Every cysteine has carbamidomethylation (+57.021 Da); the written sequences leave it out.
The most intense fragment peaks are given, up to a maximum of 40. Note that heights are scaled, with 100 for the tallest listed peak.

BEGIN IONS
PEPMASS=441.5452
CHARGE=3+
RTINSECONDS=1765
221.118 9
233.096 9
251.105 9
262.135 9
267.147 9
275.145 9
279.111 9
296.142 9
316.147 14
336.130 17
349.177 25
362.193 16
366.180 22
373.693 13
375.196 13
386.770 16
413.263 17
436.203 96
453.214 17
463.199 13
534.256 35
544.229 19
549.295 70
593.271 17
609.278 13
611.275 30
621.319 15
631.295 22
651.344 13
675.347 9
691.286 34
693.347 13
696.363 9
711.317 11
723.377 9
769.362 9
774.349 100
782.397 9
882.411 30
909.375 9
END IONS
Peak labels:
774.35 b7
436.20 y4
549.30 y5
611.28 b6
349.18 y3
366.18 b3
453.21 b4
593.27 b6-H2O
262.14 y2
275.15 y5 2+
769.36 y7
Best match: DIHSTGYLSSDK [almost certain]
Modifications: none; Elemental formula: C56H87N15O22; Calculated monoisotopic mass: 1321.6150 Da; Error: -0.9 ppm; Share of listed intensity explained: 49%; Bond coverage: 8 of 11; Precursor neutral mass: 1321.614 Da; Residues whose order the peaks leave open: D1-H3, D11-K12

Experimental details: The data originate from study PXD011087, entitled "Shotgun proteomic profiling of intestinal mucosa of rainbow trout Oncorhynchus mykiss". The specimen is from Oncorhynchus mykiss. Digestion was done with trypsin. The instrument in this experiment was TripleTOF 5600.